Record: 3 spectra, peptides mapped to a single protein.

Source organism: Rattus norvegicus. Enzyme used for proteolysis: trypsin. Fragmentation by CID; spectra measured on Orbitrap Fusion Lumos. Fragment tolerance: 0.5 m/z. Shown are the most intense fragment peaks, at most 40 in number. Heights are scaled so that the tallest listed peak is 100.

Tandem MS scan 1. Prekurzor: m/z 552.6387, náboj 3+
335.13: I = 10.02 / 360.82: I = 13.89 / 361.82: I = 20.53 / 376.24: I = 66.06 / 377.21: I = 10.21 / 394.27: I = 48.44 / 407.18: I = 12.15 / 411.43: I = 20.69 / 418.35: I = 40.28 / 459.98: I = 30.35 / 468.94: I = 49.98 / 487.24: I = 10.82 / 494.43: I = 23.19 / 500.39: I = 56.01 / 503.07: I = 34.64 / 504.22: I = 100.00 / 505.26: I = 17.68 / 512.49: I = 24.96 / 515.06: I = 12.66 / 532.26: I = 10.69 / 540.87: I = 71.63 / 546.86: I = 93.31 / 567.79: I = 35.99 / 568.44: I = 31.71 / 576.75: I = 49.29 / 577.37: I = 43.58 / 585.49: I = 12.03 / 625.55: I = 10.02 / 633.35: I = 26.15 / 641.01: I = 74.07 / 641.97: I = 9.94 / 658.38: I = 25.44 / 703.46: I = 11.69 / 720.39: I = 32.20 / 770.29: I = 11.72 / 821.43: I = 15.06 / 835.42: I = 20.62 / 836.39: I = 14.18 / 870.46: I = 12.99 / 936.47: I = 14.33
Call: [Acetyl]-AHRFPALTSEQK[TMT6plex]
Match confidence: 99%
Peak identities:
335.13: I = 10.02 ? / 360.82: I = 13.89 y(4)^2 / 361.82: I = 20.53 b(6)^2 / 376.24: I = 66.06 y(1) / 377.21: I = 10.21 y(1)+i / 394.27: I = 48.44 ? / 407.18: I = 12.15 b(3) / 411.43: I = 20.69 y(5)^2 / 418.35: I = 40.28 b(7)^2 / 459.98: I = 30.35 ? / 468.94: I = 49.98 b(8)^2 / 487.24: I = 10.82 y(2)-NH3 / 494.43: I = 23.19 y(7)-H2O^2 / 500.39: I = 56.01 ? / 503.07: I = 34.64 ? / 504.22: I = 100.00 y(2) / 505.26: I = 17.68 y(2)+i / 512.49: I = 24.96 b(9)^2 / 515.06: I = 12.66 y(11)^3 / 532.26: I = 10.69 ? / 540.87: I = 71.63 ? / 546.86: I = 93.31 precursor-H2O^3 / 567.79: I = 35.99 b(10)-H2O^2 / 568.44: I = 31.71 ? / 576.75: I = 49.29 b(10)^2 / 577.37: I = 43.58 ? / 585.49: I = 12.03 ? / 625.55: I = 10.02 y(9)^2 / 633.35: I = 26.15 y(3) / 641.01: I = 74.07 b(11)^2 / 641.97: I = 9.94 ? / 658.38: I = 25.44 ? / 703.46: I = 11.69 y(10)^2 or y(4)-NH3 / 720.39: I = 32.20 y(4) / 770.29: I = 11.72 ? / 821.43: I = 15.06 y(5) / 835.42: I = 20.62 b(7) / 836.39: I = 14.18 b(7)+i / 870.46: I = 12.99 ? / 936.47: I = 14.33 b(8)

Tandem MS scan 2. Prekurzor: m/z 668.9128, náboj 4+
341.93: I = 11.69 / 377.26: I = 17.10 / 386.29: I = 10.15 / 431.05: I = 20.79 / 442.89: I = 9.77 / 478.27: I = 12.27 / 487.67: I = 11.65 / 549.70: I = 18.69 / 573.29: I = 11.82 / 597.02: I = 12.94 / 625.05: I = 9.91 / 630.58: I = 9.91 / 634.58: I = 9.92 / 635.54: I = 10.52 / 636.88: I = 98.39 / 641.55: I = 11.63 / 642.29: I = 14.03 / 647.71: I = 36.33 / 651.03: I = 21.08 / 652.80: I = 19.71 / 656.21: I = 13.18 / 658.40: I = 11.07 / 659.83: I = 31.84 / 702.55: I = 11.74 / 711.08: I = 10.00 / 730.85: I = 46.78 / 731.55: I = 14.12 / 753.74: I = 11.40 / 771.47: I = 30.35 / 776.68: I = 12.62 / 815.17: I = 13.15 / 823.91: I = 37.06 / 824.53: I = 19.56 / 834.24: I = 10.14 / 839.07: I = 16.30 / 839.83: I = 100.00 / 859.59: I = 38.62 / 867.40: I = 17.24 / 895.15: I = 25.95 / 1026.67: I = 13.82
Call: [TMT6plex]-ALQASALAAWGGK[TMT6plex]AANK[TMT6plex]K[TMT6plex]
Match confidence: 99%
Peak identities:
341.93: I = 11.69 ? / 377.26: I = 17.10 ? / 386.29: I = 10.15 a(2) or b(6)^2 / 431.05: I = 20.79 ? / 442.89: I = 9.77 ? / 478.27: I = 12.27 ? / 487.67: I = 11.65 ? / 549.70: I = 18.69 ? / 573.29: I = 11.82 ? / 597.02: I = 12.94 ? / 625.05: I = 9.91 ? / 630.58: I = 9.91 ? / 634.58: I = 9.92 ? / 635.54: I = 10.52 b(11)^2 / 636.88: I = 98.39 ? / 641.55: I = 11.63 ? / 642.29: I = 14.03 ? / 647.71: I = 36.33 ? / 651.03: I = 21.08 ? / 652.80: I = 19.71 ? / 656.21: I = 13.18 ? / 658.40: I = 11.07 ? / 659.83: I = 31.84 ? / 702.55: I = 11.74 y(7)^2 / 711.08: I = 10.00 ? / 730.85: I = 46.78 y(8)^2 / 731.55: I = 14.12 ? / 753.74: I = 11.40 ? / 771.47: I = 30.35 b(6) / 776.68: I = 12.62 ? / 815.17: I = 13.15 ? / 823.91: I = 37.06 y(9)^2 / 824.53: I = 19.56 ? / 834.24: I = 10.14 ? / 839.07: I = 16.30 ? / 839.83: I = 100.00 ? / 859.59: I = 38.62 y(10)^2 / 867.40: I = 17.24 ? / 895.15: I = 25.95 y(11)^2 / 1026.67: I = 13.82 b(9)

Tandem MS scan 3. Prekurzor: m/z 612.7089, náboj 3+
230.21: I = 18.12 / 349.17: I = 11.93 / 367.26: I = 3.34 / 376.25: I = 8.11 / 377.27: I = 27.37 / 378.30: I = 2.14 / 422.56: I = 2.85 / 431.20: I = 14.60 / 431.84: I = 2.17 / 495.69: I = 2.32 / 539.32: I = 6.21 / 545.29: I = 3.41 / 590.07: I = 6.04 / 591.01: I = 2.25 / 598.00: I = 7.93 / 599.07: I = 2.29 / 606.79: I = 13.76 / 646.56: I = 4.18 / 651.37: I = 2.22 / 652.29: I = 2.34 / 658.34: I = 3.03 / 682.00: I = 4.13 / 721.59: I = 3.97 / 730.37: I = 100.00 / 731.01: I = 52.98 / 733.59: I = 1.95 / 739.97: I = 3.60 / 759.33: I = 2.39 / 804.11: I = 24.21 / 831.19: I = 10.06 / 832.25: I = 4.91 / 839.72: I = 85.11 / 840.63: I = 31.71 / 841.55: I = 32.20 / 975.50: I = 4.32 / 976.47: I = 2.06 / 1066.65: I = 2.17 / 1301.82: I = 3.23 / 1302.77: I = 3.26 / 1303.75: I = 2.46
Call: [TMT6plex]-FPALTSEQK[TMT6plex]K[TMT6plex]
Match confidence: 99%
Peak identities:
230.21: I = 18.12 ? / 349.17: I = 11.93 a(1) / 367.26: I = 3.34 y(2)^2 / 376.25: I = 8.11 y(1) / 377.27: I = 27.37 b(1) / 378.30: I = 2.14 b(1)+i / 422.56: I = 2.85 ? / 431.20: I = 14.60 y(3)^2 or y(7)^3 / 431.84: I = 2.17 ? / 495.69: I = 2.32 ? / 539.32: I = 6.21 y(5)^2 / 545.29: I = 3.41 b(3) / 590.07: I = 6.04 y(6)^2 / 591.01: I = 2.25 ? / 598.00: I = 7.93 ? / 599.07: I = 2.29 ? / 606.79: I = 13.76 precursor-H2O^3 / 646.56: I = 4.18 y(7)^2 / 651.37: I = 2.22 ? / 652.29: I = 2.34 ? / 658.34: I = 3.03 b(4) / 682.00: I = 4.13 y(8)^2 / 721.59: I = 3.97 y(9)-H2O^2 / 730.37: I = 100.00 y(9)^2 / 731.01: I = 52.98 ? / 733.59: I = 1.95 y(2) / 739.97: I = 3.60 ? / 759.33: I = 2.39 b(5) / 804.11: I = 24.21 ? / 831.19: I = 10.06 ? / 832.25: I = 4.91 ? / 839.72: I = 85.11 ? / 840.63: I = 31.71 ? / 841.55: I = 32.20 ? / 975.50: I = 4.32 b(7) / 976.47: I = 2.06 b(7)+i / 1066.65: I = 2.17 ? / 1301.82: I = 3.23 ? / 1302.77: I = 3.26 ? / 1303.75: I = 2.46 ?

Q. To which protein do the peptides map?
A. Fructose-bisphosphate aldolase B (Aldob, P00884).

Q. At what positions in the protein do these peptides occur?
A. AHRFPALTSEQK (2-13), FPALTSEQKK (5-14), ALQASALAAWGGKAANKK (305-322).

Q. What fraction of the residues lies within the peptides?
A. 31/364 residues (9%).